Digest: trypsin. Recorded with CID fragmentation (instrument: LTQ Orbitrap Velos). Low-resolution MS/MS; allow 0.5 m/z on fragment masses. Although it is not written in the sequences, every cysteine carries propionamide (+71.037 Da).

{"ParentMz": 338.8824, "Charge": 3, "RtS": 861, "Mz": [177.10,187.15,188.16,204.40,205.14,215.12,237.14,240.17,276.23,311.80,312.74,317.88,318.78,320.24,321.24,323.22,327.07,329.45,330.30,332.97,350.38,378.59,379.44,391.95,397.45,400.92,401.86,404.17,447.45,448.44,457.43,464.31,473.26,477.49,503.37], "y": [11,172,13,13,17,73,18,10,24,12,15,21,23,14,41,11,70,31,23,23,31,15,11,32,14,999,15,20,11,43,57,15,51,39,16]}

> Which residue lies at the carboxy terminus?
K (lysine).

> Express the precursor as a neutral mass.
The neutral mass is 1013.625 Da, from (m/z − 1.00728) × 3.

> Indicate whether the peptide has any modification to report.
None to report.

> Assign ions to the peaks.
m/z 350.38: y6^2
m/z 400.92: y7^2 +T
m/z 457.43: y8^2 +I
m/z 215.12: b2 +TI
m/z 187.15: a2

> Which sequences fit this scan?
TITPVVTRK (fairly confident)

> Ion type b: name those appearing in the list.
b2.

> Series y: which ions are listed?
y6, y7 and y8.